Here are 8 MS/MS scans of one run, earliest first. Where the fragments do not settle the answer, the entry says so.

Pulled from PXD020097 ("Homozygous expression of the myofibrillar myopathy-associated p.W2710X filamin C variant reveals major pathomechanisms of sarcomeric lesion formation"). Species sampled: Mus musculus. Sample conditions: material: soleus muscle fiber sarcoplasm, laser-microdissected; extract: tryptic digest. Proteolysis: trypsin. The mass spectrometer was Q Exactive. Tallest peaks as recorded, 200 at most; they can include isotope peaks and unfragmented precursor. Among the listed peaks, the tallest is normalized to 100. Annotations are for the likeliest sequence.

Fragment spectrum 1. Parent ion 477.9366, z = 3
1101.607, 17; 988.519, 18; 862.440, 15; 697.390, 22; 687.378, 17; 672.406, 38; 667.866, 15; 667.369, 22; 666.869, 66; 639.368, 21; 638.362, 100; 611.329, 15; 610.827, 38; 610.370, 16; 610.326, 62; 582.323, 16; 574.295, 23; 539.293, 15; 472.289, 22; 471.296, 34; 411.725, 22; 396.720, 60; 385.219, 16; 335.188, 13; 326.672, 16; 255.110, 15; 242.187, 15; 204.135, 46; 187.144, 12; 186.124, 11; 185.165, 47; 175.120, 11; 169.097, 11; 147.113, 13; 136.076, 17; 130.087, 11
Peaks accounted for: none made
Candidate: none found

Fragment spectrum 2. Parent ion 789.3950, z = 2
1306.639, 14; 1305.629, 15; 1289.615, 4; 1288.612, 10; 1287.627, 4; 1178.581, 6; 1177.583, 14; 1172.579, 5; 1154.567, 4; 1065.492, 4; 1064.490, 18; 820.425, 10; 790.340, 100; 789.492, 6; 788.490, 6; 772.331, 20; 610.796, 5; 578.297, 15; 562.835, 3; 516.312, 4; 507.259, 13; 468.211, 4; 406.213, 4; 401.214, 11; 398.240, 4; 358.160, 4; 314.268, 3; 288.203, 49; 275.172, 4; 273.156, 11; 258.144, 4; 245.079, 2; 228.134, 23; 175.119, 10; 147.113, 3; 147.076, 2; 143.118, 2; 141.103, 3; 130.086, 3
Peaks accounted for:
ion	m/z
y9	1064.490
y11	1305.629
y5	578.297
y10	1177.583
y11 isotope	1306.639
y4	507.259
b3	401.214
b2	273.156
y11-NH3	1288.612
y7	820.425
y10 isotope	1178.581
b10	1172.579
y11-NH3 isotope	1289.615
y11-H2O	1287.627
y3	406.213
LED internal	358.160
b10-H2O	1154.567
y9 isotope	1065.492
y2	275.172
y2-NH3	258.144
y1-NH3	130.086
y1	147.113
ED internal	245.079
Candidate: [Carbamidomethyl]-SKQLEDELATMQK (confidence 60%) / SK[Carbamidomethyl]QLEDELATMQK (confidence 10%)
The doubt is over which residue is modified.

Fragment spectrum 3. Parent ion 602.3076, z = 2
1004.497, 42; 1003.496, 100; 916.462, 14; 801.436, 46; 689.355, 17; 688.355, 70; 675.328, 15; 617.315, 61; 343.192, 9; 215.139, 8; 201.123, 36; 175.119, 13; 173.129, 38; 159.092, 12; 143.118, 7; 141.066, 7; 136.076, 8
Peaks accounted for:
ion	m/z
y8	1003.496
y5	688.355
y8 isotope	1004.497
a2	173.129
b2	201.123
y5 isotope	689.355
y7	916.462
y1	175.119
Candidate: LSSVED[Carbamidomethyl]GRQR (confidence 30%) / LSSVE[Carbamidomethyl]DGRQR (confidence 10%)
The doubt is over which residue is modified.

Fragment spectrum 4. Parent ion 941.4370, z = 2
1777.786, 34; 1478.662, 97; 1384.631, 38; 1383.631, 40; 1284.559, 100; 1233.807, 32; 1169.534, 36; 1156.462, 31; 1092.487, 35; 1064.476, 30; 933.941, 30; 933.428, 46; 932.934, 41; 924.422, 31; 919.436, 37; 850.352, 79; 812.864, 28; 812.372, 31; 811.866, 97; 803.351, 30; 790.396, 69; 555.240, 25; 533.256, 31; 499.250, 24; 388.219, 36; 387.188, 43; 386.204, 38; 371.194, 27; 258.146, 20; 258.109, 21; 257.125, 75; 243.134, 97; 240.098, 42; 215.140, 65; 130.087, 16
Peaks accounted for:
ion	m/z
y11	1284.559
b2	243.134
b13	1478.662
y14-NH3++	811.866
b7	850.352
QQ internal	257.125
y7	790.396
a2	215.140
parent-NH3++ isotope	933.428
y3-NH3	387.188
EQ-H2O internal	240.098
parent-NH3++	932.934
y12	1383.631
y12 isotope	1384.631
y3-H2O	386.204
y8	919.436
y10	1169.534
b9	1092.487
y4	533.256
y14-NH3++ isotope	812.372
b3	371.194
b4	499.250
EQ internal	258.109
y2-H2O	258.146
y1-NH3	130.087
Candidate: LEQQVDDLEGSLEQEK with a sodium ion in place of a proton (+21.982 Da) (unlocalised) (confidence 90%)

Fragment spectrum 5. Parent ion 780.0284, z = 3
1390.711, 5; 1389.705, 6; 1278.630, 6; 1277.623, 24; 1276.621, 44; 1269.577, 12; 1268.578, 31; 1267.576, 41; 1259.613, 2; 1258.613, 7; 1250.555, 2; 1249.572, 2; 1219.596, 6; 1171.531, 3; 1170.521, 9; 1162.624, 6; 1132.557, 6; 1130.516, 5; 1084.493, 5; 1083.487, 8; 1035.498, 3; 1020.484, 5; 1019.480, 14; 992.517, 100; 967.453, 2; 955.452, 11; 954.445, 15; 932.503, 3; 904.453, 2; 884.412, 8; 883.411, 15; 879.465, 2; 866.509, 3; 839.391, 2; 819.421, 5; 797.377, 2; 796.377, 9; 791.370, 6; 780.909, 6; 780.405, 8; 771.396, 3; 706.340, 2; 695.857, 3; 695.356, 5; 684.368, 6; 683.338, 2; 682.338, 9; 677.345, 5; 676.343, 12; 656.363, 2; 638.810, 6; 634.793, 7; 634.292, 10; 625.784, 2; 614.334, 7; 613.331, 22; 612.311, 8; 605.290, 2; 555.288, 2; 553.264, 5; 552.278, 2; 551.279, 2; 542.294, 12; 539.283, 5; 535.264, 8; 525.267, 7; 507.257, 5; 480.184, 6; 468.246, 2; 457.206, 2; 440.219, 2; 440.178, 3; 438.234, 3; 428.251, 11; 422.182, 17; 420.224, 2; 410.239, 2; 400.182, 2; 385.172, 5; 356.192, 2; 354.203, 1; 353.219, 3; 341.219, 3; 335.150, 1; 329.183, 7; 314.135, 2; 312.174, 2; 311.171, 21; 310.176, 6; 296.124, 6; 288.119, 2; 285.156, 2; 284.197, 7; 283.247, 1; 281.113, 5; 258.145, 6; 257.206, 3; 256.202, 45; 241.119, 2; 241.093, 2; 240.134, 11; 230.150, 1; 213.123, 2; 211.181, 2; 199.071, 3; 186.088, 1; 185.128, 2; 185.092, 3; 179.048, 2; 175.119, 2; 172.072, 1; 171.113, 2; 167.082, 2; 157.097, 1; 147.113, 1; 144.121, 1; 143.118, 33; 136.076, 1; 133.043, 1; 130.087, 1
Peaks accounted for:
ion	m/z
y11	1267.576
y11 isotope	1268.578
b6	613.331
b3-H2O	311.171
y3	422.182
y7	883.411
y8	954.445
y11 2nd isotope	1269.577
b5	542.294
b2-H2O	240.134
y8 isotope	955.452
b4	428.251
y11++	634.292
y6	796.377
y5	682.338
y10	1170.521
y9	1083.487
y4	535.264
y7 isotope	884.412
b5-NH3	525.267
y11++ isotope	634.793
b6 isotope	614.334
b3	329.183
SEP-H2O internal	296.124
b2	258.145
b7	684.368
y9 isotope	1084.493
PSEA internal	385.172
y10 isotope	1171.531
AVN internal	285.156
y11-NH3	1250.555
y6 isotope	797.377
SEP internal	314.135
b4-H2O	410.239
y11-H2O	1249.572
y5 isotope	683.338
SEA internal	288.119
AVNA internal	356.192
y1	175.119
b3-H2O isotope	312.174
y2	335.150
a2	230.150
b1	157.097
immonium C(cam)	133.043
Candidate: [Carbamidomethyl]-VTAVNAAGNSEPSEASNFISC[Carbamidomethyl]R (confidence 90%)
Precursor error: -0.9 ppm
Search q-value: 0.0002

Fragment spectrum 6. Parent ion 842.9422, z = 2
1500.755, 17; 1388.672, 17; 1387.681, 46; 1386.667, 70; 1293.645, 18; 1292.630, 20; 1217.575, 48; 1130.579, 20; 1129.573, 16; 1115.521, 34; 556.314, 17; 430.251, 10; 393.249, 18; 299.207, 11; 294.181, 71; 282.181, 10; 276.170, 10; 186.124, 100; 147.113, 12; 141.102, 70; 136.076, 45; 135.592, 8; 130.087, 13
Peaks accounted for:
ion	m/z
b1	186.124
y2	294.181
y12	1386.667
y12 isotope	1387.681
immonium Y	136.076
y9	1115.521
b10 isotope	1130.579
b11	1292.630
y3	393.249
y4	556.314
b10	1129.573
y1-NH3	130.087
y1	147.113
b2	299.207
y2-H2O	276.170
b2-NH3	282.181
Candidate: [Carbamidomethyl]-KLGLTEEDSVYVFK (confidence 75%) / K[Carbamidomethyl]LGLTEEDSVYVFK (confidence 15%)
The doubt is over which residue is modified.

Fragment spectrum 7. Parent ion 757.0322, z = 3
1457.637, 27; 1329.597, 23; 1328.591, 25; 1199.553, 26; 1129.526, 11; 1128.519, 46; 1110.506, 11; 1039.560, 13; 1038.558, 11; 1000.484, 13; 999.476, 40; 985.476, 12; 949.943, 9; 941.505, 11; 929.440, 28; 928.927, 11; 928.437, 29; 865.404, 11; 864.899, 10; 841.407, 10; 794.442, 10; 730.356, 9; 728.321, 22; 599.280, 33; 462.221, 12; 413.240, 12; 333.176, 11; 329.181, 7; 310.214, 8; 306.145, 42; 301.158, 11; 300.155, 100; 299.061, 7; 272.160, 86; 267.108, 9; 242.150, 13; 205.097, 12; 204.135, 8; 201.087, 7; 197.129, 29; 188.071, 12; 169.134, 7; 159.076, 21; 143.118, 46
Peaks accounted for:
ion	m/z
b2	300.155
a2	272.160
y10	1128.519
a1	143.118
y9	999.476
y5	599.280
y8	928.437
y8 isotope	929.440
y13	1457.637
y11	1199.553
y12	1328.591
y12 isotope	1329.597
y6	728.321
SA internal	159.076
LQ internal	242.150
y9 isotope	1000.484
y18++	985.476
y4	462.221
b3	413.240
y17++	928.927
b8	941.505
b2 isotope	301.158
y3	333.176
y10 isotope	1129.526
y10-H2O	1110.506
y16++ isotope	865.404
y7	841.407
b7-H2O	794.442
y16++	864.899
EH internal	267.108
y2	204.135
EA internal	201.087
LQS internal	329.181
Candidate: [Carbamidomethyl]-LELQSALEEAEASLEHEEGK (confidence 65%) / LE[Carbamidomethyl]LQSALEEAEASLEHEEGK (confidence 5%)
The doubt is over which residue is modified.

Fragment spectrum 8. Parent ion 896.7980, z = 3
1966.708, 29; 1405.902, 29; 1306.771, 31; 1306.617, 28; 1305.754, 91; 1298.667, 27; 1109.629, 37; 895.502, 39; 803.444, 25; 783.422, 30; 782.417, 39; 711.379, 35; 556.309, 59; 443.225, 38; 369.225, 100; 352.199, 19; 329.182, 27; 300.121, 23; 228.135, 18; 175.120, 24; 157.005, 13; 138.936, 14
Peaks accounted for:
ion	m/z
y3	369.225
y12	1305.754
b5	556.309
y7	782.417
b4	443.225
y10	1109.629
y6	711.379
y7 isotope	783.422
b3	329.182
y1	175.120
PSD internal	300.121
y3-NH3	352.199
NI internal	228.135
Candidate: [Carbamidomethyl]-TAVNISQPSEPSDPVTILAENVPPR (confidence 40%)